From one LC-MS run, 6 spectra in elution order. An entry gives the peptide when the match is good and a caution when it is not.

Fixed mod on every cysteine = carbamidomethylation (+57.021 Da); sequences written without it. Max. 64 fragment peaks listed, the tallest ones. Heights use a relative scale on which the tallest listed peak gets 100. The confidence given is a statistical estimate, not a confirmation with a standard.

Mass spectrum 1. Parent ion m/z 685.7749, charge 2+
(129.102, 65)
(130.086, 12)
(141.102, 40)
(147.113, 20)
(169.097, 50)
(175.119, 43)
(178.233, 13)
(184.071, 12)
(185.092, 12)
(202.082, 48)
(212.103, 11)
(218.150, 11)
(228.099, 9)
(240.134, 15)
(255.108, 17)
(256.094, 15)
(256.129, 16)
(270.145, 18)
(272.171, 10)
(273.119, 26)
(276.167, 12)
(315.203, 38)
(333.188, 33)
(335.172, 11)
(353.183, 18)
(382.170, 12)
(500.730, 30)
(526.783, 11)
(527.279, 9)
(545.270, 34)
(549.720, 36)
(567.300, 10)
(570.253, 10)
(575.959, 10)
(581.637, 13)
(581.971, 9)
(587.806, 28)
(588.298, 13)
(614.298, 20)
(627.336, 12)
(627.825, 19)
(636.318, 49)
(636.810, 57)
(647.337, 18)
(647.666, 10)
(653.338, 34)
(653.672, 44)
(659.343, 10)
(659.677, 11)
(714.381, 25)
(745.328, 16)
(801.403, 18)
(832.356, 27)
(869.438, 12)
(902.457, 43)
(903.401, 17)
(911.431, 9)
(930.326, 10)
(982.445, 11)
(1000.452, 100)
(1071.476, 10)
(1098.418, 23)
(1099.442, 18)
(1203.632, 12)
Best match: NSAPASMS[+79.9663]PDGTR
Confidence in the match: 0.98
Ions assigned: 175.119 is y1+, 184.071 is b2-H2O+, 202.082 is b2+, 240.134 is internal APA, 255.108 is b3-H2O+, 256.094 is b3-NH3+, 256.129 is internal SAP, 273.119 is b3+, 276.167 is y2+, 333.188 is y3+, 500.730 is y10-H3PO4++, 545.270 is y5+, 549.720 is y10++, 614.298 is y6-H3PO4+, 745.328 is y7-H3PO4+, 832.356 is y8-H3PO4+, 903.401 is y9-H3PO4+, 930.326 is y8+, 1000.452 is y10-H3PO4+, 1071.476 is y11-H3PO4+, 1098.418 is y10+

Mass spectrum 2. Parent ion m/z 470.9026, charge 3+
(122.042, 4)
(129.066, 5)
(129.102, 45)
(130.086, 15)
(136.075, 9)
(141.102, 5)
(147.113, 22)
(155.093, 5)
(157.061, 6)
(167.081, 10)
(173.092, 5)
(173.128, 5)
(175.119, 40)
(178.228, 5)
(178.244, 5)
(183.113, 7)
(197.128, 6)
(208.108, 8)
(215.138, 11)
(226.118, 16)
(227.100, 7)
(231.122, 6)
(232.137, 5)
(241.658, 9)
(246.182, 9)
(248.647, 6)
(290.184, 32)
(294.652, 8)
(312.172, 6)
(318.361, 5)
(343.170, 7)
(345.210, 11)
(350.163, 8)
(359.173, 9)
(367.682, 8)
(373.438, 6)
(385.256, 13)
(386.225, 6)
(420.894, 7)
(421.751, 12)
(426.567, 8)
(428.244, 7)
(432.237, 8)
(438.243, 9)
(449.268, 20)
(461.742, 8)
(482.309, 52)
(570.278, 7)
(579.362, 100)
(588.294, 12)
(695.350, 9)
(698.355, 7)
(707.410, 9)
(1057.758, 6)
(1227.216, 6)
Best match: SS[+79.9663]PSKHQPPPIR
Confidence in the match: 0.65
Lower-ranked matches: S[+79.9663]SPSKHQPPPIR [0.20]; SSPS[+79.9663]KHQPPPIR [0.10]
The fragments leave the site open.
Ions assigned, assuming the first: 157.061 is b2-H3PO4+, 175.119 is y1+, 226.118 is internal QP, 241.658 is y4++, 290.184 is y5++, 367.682 is b7-H3PO4++, 385.256 is y3+, 386.225 is y10+++, 438.243 is prec-H3PO4+++, 482.309 is y4+, 579.362 is y5+

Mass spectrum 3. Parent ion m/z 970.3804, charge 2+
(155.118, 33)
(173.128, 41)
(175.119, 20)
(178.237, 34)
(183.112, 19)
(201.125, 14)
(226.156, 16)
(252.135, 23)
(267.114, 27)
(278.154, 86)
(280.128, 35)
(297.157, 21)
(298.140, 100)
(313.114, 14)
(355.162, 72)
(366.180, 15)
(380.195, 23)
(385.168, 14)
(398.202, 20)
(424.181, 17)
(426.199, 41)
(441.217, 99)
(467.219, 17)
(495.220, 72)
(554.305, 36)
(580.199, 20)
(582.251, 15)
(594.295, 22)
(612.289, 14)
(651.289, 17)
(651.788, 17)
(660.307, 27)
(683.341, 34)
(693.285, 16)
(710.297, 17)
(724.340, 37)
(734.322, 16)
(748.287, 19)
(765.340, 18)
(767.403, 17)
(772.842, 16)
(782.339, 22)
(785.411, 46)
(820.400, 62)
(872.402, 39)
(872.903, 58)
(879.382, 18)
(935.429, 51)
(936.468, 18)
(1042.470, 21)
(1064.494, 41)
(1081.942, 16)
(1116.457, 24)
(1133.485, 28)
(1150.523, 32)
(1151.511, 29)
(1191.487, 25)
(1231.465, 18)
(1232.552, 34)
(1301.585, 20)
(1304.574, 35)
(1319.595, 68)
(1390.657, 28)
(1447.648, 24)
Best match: S[+79.9663]LDGAS[+79.9663]VSENHEIYMK
Confidence in the match: 0.95
Ions assigned: 183.112 is b2-H3PO4+, 278.154 is y2+, 298.140 is b3-H3PO4+, 355.162 is b4-H3PO4+, 380.195 is internal HEI, 426.199 is b5-H3PO4+, 441.217 is y3+, 554.305 is y4+, 683.341 is y5+, 772.842 is y13++, 820.400 is y6+, 1133.485 is y9-NH3+, 1150.523 is y9+, 1232.552 is y10-NH3+

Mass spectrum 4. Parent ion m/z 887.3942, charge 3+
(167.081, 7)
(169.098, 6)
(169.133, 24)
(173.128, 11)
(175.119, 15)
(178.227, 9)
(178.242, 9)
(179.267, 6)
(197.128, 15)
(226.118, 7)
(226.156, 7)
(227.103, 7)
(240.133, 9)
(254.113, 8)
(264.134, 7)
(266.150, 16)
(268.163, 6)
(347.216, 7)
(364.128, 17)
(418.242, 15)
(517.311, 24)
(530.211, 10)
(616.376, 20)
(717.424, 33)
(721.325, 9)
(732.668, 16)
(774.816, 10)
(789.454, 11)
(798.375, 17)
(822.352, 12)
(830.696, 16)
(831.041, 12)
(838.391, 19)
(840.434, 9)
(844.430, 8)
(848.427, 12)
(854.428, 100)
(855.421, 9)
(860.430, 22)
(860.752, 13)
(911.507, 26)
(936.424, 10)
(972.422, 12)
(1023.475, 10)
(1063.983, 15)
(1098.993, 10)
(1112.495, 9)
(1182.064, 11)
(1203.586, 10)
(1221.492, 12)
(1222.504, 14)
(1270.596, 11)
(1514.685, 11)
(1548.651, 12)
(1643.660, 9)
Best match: AVPVS[+79.9663]PSAVEEDEDEDGHTVVATAR
Confidence in the match: 0.95
Ions assigned: 175.119 is y1+, 268.163 is b3+, 364.128 is internal PVS[+79.9663], 418.242 is y4+, 517.311 is y5+, 616.376 is y6+, 717.424 is y7+, 822.352 is y15++, 830.696 is y23+++, 911.507 is y9+, 936.424 is y17++, 1063.983 is y20++, 1270.596 is y12+, 1514.685 is y14+

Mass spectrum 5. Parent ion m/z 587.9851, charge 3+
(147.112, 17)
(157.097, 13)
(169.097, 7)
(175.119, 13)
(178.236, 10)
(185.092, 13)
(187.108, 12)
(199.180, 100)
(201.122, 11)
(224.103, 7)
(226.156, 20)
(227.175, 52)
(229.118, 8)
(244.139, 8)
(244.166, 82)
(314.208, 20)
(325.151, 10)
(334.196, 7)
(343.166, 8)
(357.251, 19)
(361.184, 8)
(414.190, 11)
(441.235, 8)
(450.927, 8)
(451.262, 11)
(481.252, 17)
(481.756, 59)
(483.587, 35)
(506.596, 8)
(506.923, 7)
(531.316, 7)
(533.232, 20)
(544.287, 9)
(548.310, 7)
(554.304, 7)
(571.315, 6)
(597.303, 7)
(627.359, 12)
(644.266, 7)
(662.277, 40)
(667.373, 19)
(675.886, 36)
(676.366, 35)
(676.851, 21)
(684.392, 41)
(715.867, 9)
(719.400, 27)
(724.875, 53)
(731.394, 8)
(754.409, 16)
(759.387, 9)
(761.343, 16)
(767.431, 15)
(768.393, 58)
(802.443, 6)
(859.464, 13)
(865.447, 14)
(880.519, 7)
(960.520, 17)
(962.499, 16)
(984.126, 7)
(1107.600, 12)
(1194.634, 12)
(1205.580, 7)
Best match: LLSPGTSKIT[+79.9663]PTELPK
Confidence in the match: 0.95
Ions assigned: 147.112 is y1+, 157.097 is internal SP-CO, 185.092 is internal SP, 199.180 is a2+, 201.122 is internal LS, 226.156 is y2-H2O+, 227.175 is b2+, 244.166 is y2+, 314.208 is b3+, 357.251 is y3+, 441.235 is internal PTEL, 483.587 is y13+++, 597.303 is y10++, 627.359 is y12-H3PO4++, 667.373 is y6-NH3+, 675.886 is y13-H3PO4++, 684.392 is y6+, 715.867 is y13-H2O++, 719.400 is y14-H3PO4++, 724.875 is y13++, 759.387 is y14-H2O++, 767.431 is b8-NH3+, 768.393 is y14++, 880.519 is b9-NH3+

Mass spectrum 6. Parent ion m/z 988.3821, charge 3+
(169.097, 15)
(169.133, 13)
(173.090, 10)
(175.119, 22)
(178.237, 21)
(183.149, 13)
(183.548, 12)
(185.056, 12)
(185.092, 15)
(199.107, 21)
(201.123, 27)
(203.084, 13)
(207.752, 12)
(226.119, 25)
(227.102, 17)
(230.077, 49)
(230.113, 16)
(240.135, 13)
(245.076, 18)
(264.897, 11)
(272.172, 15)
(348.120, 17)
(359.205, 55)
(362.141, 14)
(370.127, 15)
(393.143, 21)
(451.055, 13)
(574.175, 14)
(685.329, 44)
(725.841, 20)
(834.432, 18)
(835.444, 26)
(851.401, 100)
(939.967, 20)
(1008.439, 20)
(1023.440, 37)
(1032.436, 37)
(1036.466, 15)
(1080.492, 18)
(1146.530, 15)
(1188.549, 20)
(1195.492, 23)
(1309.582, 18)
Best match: DNYDTIYTGCDMDRLT[+79.9663]PS[+79.9663]PNDSPR
Confidence in the match: 0.40
Lower-ranked matches: DNYDT[+79.9663]IYTGCDMDRLTPS[+79.9663]PNDSPR [0.35]; DNYDTIY[+79.9663]TGCDMDRLTPS[+79.9663]PNDSPR [0.05]; DNYDTIYT[+79.9663]GCDMDRLTPS[+79.9663]PNDSPR [0.05]
The fragments leave the site open.
Ions assigned, assuming the first: 175.119 is y1+, 230.077 is b2+, 272.172 is y2+, 359.205 is y3+, 393.143 is b3+, 685.329 is y6+, 851.401 is y8-H3PO4+

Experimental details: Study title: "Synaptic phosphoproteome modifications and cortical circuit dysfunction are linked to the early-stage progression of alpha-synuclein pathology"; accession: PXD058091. The sample originates from Mus musculus. The sample: strain: C57; material: sensorimotor cortex homogenate; treatment: monomeric alpha-synuclein (control); time: 3 months post-injection; extract: phosphopeptide enrichment (PolyMAC). Enzyme used for proteolysis: trypsin. Acquisition details: instrument Orbitrap Fusion Lumos, fragmentation HCD.